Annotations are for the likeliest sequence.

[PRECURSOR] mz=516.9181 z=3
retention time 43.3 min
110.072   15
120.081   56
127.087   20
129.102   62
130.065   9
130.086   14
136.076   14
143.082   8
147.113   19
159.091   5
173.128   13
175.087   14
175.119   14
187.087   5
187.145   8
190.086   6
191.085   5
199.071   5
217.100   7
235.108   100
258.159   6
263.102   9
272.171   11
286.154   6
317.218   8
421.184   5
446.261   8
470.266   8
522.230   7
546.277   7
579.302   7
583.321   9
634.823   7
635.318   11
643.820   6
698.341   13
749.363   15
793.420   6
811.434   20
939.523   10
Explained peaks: 110.072 = imm. H, 120.081 = imm. F, 129.102 = y1-H2O, 130.086 = y1-NH3, 147.113 = y1, 235.108 = a2, 263.102 = b2, 317.218 = y3, 446.261 = y4, 470.266 = y8^2, 579.302 = y10^2, 583.321 = y5, 634.823 = y11-H2O^2, 635.318 = y11-NH3^2, 643.820 = y11^2, 698.341 = y6, 793.420 = y7-H2O, 811.434 = y7, 939.523 = y8
Peptide call: DFESMKLDHEGLK
Reliability: confident, 99%
Alternative assignments: nothing close
Molecular formula: C67H105N17O23S
Calculated monoisotopic mass: 1547.7290 Da
Share of listed intensity explained: 67%
Bonds covered: 9 of 12
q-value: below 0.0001
Protein match: Leucine-rich repeat flightless-interacting protein 2 (DPMN_149538, A0A9D4FG58)
Taxon: Dreissena polymorpha
Order not shown by the fragments: D1-F2, S4-M5, G11-L12

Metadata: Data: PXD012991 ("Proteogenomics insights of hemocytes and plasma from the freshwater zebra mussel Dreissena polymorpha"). The sample originates from Dreissena polymorpha. Enzyme: trypsin. For these measurements the instrument was Q Exactive.